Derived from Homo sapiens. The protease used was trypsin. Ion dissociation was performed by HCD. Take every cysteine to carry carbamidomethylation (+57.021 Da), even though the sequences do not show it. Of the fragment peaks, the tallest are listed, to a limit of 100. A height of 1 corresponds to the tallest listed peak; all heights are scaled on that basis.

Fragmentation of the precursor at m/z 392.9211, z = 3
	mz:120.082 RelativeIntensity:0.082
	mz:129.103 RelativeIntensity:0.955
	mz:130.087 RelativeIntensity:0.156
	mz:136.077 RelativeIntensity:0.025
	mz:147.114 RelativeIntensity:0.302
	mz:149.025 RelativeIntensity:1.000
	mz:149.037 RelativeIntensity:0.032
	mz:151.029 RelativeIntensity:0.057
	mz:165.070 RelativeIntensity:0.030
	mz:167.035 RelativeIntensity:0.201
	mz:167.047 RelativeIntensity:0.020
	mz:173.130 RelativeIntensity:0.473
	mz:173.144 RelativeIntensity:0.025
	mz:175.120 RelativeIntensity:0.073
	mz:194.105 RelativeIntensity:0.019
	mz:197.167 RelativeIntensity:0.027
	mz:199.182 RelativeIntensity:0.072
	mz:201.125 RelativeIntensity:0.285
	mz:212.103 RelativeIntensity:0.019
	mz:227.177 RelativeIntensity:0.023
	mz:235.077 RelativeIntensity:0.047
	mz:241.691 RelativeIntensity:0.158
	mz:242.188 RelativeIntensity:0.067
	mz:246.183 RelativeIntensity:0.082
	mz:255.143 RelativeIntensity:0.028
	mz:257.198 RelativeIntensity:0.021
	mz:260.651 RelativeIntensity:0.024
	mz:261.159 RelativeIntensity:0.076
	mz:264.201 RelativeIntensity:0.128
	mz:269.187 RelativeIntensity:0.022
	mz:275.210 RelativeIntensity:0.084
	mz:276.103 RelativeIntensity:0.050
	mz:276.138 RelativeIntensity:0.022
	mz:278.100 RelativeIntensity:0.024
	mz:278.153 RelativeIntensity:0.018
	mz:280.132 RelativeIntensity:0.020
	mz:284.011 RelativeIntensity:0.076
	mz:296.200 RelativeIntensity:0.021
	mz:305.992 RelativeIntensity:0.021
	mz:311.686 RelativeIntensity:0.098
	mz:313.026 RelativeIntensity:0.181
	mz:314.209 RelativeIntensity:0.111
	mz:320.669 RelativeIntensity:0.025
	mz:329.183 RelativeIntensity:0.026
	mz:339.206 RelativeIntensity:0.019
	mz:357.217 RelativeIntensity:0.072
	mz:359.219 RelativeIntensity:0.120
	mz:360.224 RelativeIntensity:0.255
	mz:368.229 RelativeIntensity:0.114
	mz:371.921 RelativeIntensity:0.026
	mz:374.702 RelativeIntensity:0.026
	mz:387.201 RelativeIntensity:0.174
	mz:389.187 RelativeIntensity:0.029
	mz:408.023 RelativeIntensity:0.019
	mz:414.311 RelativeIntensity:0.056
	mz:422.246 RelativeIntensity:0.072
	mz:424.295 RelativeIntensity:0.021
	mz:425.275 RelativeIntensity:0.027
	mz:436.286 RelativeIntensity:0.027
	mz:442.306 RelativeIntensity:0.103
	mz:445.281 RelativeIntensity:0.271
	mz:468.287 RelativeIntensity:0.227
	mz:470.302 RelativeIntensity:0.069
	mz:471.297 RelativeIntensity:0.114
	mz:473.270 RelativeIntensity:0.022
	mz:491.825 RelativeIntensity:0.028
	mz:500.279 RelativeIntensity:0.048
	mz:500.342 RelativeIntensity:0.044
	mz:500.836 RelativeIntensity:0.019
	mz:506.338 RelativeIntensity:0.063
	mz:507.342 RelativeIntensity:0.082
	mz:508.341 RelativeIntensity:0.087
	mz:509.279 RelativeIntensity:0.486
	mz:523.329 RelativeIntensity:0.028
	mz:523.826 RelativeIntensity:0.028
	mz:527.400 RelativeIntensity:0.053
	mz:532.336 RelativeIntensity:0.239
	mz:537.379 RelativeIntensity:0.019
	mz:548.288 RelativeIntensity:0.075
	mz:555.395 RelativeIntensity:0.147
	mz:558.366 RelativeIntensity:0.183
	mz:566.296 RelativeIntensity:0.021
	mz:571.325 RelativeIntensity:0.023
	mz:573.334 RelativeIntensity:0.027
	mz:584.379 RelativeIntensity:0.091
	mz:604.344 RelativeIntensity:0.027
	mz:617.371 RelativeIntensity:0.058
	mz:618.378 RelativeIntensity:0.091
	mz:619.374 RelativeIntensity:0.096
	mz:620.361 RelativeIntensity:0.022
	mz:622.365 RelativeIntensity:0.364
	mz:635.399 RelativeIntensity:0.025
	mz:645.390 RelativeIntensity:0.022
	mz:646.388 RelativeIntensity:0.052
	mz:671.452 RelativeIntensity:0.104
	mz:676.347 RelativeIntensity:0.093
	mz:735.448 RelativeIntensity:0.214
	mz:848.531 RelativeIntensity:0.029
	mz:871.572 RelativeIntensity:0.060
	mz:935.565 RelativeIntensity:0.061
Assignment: LKSLLLSM[Oxidation]KK (99%)
Mods: oxidation on M8 | Elemental formula: C53H101N13O14S | Calculated monoisotopic mass: 1175.7312 Da | Precursor error: +8.7 ppm | Share of listed intensity explained: 48% | Bonds covered: 9 of 9 | Source protein: Centrosomal protein of 72 kDa (CEP72, Q9P209) | Order not fixed by the main ion series: none
Peaks accounted for:
147.114	y1
275.210	y2
422.246	y3
509.279	y4
255.143	y4++
622.365	y5
311.686	y5++
735.448	y6
368.229	y6++
848.531	y7
935.565	y8
468.287	y8++
532.336	y9++
242.188	b2
442.306	b4
555.395	b5
129.103	y1-H2O
130.087	y1-NH3
257.198	y2-H2O
445.281	y4-CH4SO
558.366	y5-CH4SO
671.452	y6-CH4SO
359.219	y6-H2O++
871.572	y8-CH4SO
436.286	y8-CH4SO++
523.329	y9-H2O++
523.826	y9-NH3++
424.295	b4-H2O
425.275	b4-NH3
537.379	b5-H2O
414.311	a4
527.400	a5
296.200	internal SLL-H2O
314.209	internal SLL